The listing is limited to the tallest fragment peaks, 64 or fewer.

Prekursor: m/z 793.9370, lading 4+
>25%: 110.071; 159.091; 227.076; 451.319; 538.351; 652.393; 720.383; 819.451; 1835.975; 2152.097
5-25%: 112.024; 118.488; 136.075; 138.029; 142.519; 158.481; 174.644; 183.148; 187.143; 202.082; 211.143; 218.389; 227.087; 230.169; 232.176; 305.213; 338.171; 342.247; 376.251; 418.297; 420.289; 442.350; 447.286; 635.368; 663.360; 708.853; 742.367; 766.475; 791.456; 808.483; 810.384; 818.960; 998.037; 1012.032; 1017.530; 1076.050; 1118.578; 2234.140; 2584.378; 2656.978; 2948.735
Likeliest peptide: [TMTpro]-AASEGVPITSAHPLAEWETLGVNSK[TMTpro] [probable]
Elemental formula: C129[13C]14H228N32[15N]4O44
Monoisotopic mass: 3171.7061 Da
Error: +4.0 ppm
Intensity explained: 61%
Bonds covered: 11 of 24
Measured neutral mass: 3171.719 Da
Fragment ions: 819.451 (b6), 652.393 (y3), 451.319 (y1), 1835.975 (b16), 538.351 (y2), 720.383 (b5), 159.091 (immonium W), 110.071 (immonium H), 808.483 (y5), 2234.140 (b19-H2O), 663.360 (b4), 791.456 (y5-NH3), 305.213 (cleaved tag), 376.251 (b1), 211.143 (int. PI), 1076.050 (b18(2+)), 635.368 (y3-NH3), 202.082 (int. NS), 183.148 (int. PI-CO), 447.286 (b2)

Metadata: Proteins were proteolysed with trypsin. Recorded on Orbitrap Exploris 480. The peak lists were processed by MaxQuant, which moves fragments of known charge to their 1+ m/z.